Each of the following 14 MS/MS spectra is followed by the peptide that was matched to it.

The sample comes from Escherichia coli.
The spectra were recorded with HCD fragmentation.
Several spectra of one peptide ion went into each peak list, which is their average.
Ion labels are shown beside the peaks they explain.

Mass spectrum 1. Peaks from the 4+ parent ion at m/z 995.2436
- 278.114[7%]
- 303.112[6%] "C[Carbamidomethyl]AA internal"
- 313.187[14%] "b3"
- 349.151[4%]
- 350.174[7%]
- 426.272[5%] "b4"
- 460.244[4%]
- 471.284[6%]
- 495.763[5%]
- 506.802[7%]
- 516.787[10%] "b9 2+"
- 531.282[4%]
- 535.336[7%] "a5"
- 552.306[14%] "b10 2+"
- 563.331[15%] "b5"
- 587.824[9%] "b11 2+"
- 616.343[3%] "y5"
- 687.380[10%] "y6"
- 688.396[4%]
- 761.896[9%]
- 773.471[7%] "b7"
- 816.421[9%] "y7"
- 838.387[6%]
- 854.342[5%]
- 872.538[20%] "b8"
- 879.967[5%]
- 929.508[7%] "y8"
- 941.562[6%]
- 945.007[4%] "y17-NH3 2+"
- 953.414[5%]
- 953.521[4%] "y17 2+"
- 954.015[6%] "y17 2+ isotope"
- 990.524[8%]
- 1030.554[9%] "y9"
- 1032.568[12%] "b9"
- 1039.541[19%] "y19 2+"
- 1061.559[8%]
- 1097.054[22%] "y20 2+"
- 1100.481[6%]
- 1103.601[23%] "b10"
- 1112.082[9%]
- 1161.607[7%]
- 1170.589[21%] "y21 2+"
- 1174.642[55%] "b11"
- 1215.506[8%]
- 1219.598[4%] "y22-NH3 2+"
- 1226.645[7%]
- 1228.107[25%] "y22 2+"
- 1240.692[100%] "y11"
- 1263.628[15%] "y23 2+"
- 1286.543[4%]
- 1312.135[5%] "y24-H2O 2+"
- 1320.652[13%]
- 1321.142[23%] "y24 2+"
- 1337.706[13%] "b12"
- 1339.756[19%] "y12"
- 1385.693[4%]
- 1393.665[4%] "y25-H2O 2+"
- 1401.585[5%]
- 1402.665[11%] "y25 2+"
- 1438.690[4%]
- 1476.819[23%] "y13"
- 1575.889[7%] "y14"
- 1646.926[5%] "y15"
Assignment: AIQLHPLVC[Carbamidomethyl]AAYN[Deamidated]ADFDGDQMAVHVPLTLEAQLEAR (99%)

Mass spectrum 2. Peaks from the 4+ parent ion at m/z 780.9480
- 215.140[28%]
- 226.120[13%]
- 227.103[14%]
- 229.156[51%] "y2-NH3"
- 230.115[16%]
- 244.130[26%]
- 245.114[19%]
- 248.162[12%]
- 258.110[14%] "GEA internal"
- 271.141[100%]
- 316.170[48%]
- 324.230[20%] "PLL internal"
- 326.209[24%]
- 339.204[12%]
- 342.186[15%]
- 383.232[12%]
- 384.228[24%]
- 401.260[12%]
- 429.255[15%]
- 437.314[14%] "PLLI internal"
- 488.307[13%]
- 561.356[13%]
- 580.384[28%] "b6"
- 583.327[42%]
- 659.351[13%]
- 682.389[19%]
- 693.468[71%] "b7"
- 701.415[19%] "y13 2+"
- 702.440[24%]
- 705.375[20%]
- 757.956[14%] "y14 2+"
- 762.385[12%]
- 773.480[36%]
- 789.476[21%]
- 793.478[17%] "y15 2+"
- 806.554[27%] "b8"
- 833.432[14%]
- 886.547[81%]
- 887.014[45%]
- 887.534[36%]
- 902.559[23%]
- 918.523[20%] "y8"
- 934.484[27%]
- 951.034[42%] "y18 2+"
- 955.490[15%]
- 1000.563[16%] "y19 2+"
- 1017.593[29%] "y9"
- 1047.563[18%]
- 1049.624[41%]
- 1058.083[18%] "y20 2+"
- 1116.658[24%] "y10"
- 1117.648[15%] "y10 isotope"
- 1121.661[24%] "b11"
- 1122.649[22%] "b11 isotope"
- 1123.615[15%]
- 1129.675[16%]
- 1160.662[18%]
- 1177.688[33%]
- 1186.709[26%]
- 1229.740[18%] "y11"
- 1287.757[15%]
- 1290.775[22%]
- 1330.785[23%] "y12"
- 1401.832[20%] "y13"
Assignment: AGKPLLIIAEDVEGEALATLVVNTMRGIVK (90%)

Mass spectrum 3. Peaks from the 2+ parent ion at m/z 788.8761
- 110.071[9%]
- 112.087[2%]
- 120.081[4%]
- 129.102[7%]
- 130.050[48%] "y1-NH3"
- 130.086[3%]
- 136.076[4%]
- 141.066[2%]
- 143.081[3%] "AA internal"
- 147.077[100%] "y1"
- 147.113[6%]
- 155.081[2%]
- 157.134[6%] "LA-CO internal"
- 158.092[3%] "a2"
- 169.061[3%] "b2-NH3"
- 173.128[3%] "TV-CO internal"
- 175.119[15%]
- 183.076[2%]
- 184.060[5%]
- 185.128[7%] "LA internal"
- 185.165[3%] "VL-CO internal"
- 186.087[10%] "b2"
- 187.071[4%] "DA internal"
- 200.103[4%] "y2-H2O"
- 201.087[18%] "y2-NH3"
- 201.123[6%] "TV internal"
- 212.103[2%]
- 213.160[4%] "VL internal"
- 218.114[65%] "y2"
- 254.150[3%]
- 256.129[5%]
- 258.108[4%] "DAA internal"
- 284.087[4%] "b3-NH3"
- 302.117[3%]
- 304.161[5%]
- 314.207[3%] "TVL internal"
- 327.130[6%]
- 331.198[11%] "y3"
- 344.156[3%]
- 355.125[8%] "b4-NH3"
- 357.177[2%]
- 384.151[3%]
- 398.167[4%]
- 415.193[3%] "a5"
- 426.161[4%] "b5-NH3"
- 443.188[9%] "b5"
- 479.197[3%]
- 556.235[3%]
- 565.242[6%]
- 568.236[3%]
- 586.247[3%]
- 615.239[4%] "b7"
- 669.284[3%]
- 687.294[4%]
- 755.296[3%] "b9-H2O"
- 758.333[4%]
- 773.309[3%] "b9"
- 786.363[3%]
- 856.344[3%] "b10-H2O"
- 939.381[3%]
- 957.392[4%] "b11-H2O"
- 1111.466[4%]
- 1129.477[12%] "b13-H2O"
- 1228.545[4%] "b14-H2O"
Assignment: ANDAAGDGTTTATVLAQ (90%)

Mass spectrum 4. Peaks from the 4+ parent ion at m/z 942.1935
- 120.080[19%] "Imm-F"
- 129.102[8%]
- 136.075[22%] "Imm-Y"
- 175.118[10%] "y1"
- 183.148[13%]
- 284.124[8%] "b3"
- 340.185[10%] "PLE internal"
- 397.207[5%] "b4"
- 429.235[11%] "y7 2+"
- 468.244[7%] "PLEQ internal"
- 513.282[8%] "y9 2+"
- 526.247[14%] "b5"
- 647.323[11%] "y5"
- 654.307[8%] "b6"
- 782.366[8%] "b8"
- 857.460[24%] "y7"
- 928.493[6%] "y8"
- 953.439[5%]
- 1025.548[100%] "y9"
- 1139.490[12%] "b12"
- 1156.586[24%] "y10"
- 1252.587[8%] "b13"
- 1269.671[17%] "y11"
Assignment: ADPLEQGAGDQGLM[Oxidation]FGYATNETDVLMPAPITYAHR (90%)

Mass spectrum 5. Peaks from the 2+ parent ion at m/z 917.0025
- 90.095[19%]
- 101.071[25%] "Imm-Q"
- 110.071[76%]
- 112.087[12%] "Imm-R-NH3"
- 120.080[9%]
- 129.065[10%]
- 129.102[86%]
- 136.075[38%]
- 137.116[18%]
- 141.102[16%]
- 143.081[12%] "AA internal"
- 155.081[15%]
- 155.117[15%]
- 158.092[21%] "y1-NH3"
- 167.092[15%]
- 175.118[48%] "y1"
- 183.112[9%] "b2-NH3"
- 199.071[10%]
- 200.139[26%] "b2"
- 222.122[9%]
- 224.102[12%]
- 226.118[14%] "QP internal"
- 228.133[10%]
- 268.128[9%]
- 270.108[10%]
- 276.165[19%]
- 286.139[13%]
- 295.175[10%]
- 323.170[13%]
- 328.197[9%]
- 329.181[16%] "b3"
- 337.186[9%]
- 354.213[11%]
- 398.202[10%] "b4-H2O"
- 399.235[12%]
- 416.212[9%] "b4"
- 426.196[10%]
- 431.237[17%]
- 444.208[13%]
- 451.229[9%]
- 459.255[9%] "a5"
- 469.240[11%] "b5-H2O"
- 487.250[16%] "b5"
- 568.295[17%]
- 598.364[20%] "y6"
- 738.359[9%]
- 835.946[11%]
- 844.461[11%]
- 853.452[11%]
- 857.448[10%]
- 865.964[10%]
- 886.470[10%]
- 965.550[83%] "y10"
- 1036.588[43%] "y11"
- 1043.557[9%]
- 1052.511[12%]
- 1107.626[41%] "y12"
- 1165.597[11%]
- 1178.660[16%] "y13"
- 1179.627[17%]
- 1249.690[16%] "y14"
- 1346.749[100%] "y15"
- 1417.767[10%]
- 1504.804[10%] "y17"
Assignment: AKESAPAAAAPAAQPALAAR (99%)

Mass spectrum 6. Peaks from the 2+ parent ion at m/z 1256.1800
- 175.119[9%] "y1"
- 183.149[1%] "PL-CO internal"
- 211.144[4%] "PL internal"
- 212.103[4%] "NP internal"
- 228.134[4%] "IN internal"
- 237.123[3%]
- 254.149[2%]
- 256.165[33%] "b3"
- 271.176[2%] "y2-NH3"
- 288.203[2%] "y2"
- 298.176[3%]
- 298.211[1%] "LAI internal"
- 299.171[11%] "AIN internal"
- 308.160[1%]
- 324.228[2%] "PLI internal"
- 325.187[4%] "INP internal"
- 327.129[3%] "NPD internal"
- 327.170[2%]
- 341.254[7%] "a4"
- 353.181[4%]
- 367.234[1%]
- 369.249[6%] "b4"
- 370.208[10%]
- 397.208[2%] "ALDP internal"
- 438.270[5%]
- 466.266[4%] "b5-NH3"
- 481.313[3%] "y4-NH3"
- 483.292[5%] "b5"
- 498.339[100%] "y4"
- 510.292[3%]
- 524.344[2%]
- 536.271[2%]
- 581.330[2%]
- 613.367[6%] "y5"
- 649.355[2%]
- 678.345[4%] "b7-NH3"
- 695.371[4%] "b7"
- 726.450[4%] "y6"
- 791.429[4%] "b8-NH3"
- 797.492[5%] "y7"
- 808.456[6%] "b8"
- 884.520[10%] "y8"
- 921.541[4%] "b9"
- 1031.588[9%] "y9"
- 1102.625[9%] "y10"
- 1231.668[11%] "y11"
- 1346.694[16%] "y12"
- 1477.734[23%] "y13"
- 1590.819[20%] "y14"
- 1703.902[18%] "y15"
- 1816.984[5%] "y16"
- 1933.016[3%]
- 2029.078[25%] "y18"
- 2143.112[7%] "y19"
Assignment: ALAINPDILLMDEAFSALDPLIR (99%)

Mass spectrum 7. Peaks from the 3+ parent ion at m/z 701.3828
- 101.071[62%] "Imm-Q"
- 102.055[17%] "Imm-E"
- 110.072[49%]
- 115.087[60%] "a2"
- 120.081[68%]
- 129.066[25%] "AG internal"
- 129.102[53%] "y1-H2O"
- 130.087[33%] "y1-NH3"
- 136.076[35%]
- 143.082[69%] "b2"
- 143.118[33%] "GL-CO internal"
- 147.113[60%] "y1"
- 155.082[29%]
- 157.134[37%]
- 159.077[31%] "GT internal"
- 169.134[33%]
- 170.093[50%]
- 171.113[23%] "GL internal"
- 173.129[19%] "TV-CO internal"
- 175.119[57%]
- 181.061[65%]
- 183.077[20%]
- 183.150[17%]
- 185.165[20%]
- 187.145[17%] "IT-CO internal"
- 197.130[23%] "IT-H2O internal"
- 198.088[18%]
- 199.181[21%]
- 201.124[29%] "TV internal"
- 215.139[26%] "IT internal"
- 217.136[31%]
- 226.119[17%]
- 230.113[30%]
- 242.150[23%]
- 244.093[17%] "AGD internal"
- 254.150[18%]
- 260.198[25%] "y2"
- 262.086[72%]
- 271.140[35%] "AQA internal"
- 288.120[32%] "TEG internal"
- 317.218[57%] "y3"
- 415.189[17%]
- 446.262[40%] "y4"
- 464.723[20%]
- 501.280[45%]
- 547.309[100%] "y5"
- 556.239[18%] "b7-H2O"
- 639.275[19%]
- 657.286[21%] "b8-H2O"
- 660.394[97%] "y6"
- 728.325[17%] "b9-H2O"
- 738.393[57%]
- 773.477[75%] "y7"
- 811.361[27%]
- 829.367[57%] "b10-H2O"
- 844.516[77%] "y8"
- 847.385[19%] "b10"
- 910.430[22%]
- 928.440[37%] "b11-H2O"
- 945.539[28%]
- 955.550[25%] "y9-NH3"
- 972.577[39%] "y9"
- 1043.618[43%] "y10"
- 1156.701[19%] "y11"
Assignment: AAGDGTTTATVLAQAIITEGLK (99%)

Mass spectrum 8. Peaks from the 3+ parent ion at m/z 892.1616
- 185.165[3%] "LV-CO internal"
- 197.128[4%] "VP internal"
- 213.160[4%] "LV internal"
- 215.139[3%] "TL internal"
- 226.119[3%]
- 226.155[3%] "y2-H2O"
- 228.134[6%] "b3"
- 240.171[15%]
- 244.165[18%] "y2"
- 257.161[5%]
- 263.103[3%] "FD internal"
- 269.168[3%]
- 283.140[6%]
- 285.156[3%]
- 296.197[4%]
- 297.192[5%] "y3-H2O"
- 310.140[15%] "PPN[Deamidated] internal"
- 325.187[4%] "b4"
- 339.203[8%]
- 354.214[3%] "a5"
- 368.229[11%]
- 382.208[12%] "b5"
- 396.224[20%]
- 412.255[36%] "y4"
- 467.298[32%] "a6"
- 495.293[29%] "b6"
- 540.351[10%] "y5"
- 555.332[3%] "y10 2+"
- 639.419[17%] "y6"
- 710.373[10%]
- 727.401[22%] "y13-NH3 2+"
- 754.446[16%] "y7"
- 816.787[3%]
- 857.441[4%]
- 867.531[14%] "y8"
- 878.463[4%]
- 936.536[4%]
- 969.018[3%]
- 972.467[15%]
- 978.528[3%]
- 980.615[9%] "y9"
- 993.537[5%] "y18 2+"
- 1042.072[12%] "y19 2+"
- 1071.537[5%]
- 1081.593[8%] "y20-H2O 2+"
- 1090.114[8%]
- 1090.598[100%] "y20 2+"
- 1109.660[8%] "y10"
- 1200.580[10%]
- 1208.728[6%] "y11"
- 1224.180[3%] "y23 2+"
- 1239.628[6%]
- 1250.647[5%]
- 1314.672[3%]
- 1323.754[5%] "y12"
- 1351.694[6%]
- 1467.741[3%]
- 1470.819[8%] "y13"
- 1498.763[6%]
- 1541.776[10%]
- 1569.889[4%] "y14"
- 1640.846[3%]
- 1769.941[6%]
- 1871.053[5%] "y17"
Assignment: AGVPGIPPN[Deamidated]STLVFDVELLDVKPAPK (99%)

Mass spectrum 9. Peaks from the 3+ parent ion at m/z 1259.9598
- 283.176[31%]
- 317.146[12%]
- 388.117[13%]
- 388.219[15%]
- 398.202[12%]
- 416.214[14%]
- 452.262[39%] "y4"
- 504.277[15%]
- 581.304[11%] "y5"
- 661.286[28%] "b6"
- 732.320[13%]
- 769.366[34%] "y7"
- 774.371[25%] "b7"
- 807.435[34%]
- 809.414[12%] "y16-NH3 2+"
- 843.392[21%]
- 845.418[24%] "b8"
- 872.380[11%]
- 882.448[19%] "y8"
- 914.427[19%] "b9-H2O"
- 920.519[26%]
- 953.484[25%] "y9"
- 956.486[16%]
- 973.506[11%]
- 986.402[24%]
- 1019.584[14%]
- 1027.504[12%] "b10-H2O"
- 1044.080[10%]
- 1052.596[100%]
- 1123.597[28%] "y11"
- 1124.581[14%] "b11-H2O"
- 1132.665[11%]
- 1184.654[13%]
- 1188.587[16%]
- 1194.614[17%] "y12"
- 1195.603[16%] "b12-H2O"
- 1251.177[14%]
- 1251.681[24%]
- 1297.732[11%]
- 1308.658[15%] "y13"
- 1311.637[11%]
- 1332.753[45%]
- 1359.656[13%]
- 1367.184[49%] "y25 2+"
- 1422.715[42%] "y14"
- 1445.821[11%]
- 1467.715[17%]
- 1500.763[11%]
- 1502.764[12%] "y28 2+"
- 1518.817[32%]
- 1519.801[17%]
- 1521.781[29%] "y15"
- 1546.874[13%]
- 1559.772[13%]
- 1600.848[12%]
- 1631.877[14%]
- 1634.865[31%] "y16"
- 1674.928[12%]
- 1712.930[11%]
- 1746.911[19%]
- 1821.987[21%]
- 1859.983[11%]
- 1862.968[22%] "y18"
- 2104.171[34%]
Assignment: AAIEEM[Oxidation]LASLPAEWC[Carbamidomethyl]NIDILVNNAGLALGMEPAHK (90%)

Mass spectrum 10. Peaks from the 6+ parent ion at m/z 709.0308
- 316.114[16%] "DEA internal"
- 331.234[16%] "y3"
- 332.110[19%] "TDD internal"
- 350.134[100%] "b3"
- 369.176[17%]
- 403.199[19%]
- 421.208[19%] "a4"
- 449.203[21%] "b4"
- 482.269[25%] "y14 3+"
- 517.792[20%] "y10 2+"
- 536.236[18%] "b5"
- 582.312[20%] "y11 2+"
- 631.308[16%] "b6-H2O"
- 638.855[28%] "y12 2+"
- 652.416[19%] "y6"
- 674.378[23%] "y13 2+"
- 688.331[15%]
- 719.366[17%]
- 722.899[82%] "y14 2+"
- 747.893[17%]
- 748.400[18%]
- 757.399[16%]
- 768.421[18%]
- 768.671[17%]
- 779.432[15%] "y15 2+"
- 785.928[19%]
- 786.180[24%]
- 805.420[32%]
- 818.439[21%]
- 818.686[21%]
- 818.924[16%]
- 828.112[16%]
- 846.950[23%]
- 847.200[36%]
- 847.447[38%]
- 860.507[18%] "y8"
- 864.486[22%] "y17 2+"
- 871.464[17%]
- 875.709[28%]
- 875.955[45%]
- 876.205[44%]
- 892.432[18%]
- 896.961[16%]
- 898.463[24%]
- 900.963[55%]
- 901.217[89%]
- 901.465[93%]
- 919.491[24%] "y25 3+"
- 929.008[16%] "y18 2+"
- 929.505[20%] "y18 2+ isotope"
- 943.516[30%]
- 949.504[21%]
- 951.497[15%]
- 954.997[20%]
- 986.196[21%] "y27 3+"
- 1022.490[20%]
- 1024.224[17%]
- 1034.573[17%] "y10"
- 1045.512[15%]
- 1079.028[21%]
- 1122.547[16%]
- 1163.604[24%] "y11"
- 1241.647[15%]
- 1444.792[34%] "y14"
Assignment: ADYVSITDDEALEAFKTLC[Carbamidomethyl]LHEGIIPALESSHALAHALK (90%)

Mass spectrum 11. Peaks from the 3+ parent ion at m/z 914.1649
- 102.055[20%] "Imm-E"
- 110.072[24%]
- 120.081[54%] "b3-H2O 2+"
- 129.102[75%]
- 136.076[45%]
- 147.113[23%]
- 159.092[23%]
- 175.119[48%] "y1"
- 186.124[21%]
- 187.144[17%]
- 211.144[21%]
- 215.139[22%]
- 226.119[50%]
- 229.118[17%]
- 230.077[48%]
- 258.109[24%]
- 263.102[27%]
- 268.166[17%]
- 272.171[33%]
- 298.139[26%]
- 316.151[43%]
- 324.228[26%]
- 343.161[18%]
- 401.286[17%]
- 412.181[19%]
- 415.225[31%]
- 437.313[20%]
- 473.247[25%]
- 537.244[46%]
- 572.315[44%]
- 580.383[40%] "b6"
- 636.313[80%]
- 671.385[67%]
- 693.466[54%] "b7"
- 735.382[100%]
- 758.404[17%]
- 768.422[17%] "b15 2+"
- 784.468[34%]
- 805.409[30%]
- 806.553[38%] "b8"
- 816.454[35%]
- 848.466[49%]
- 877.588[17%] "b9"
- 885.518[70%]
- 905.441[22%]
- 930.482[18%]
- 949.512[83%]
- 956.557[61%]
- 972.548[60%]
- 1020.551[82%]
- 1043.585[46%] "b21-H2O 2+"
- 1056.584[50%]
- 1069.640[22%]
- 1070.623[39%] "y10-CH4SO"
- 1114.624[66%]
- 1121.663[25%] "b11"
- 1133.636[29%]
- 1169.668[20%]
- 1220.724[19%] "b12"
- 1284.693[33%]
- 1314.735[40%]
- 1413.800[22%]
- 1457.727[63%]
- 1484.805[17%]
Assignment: AGKPLLIIAEDVEGEALATLVVN[Deamidated]TM[Oxidation]R (90%)

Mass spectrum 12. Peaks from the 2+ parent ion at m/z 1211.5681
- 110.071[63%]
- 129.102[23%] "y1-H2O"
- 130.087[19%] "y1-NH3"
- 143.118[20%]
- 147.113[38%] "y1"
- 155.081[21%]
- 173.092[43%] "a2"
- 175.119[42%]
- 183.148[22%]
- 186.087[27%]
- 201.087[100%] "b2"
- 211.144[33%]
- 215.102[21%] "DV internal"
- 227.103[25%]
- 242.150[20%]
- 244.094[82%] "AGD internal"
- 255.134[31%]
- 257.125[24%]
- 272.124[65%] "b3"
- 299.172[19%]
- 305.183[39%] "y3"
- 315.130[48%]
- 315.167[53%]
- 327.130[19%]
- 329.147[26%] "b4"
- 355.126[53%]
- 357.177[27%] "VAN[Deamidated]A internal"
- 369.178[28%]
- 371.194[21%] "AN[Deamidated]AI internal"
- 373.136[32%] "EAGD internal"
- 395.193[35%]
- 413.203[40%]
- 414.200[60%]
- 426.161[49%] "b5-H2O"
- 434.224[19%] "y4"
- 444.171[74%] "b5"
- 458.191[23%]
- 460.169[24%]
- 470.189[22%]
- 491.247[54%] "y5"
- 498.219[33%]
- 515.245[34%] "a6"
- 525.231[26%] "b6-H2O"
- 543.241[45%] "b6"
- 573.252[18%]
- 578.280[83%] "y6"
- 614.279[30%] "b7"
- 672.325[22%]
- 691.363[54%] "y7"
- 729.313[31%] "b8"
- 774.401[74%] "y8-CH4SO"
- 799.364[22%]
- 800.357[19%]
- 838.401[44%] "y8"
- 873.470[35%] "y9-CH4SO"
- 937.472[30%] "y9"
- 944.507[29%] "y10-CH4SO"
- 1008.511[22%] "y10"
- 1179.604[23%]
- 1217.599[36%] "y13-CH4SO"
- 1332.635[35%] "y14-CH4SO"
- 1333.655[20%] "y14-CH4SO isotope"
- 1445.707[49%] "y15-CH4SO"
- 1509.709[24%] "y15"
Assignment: AEAGDVAN[Deamidated]AILDGTDAVM[Oxidation]LSGESAK (99%)

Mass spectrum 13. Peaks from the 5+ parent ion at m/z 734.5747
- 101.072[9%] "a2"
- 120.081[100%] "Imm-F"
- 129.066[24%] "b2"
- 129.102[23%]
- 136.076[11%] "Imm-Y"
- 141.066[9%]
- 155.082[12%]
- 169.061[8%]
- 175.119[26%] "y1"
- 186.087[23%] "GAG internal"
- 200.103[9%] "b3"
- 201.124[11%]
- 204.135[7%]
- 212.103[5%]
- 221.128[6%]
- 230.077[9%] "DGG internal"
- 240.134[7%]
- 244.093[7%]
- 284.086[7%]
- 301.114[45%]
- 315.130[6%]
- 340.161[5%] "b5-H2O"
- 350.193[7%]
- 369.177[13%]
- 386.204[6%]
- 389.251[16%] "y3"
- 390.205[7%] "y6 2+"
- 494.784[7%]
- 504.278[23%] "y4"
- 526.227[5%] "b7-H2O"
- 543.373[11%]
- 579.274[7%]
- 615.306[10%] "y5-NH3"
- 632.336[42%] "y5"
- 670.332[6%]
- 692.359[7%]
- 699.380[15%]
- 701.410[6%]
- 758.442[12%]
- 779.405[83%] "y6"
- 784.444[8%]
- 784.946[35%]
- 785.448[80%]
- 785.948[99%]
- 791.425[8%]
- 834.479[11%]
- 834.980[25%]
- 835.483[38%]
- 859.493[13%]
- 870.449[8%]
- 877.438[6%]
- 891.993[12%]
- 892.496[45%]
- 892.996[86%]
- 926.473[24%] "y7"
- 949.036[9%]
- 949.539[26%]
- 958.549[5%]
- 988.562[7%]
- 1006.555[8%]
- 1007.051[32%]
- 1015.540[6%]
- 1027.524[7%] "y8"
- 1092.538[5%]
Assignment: AGAGTDAAIDSLKPYLDKGDIIIDGGNTFFQDTIR (90%)

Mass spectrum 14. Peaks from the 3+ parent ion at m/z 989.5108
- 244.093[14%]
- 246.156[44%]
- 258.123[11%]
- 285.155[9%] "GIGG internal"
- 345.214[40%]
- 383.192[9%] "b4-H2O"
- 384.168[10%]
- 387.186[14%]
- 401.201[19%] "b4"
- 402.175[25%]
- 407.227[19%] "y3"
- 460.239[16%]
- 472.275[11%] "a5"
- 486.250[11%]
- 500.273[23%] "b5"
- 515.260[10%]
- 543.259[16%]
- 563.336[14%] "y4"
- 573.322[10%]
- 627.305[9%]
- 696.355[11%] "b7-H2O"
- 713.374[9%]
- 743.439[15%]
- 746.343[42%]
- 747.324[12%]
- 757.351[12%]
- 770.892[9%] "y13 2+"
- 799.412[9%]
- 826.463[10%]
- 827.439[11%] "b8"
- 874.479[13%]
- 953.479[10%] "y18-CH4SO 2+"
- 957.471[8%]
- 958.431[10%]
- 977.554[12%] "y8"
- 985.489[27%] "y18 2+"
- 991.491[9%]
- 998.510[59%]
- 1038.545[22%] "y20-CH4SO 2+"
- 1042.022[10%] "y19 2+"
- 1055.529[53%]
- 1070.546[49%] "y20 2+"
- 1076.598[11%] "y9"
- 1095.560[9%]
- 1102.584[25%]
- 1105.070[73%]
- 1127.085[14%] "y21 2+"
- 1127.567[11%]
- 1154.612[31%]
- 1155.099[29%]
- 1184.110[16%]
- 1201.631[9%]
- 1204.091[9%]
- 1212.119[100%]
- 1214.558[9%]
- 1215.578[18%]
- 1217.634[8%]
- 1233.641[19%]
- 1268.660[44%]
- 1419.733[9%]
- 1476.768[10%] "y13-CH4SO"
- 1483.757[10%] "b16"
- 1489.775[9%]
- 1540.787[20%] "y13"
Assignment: AITDVVN[Deamidated]IGIGGSDLGPYM[Oxidation]VTEALRPYK (90%)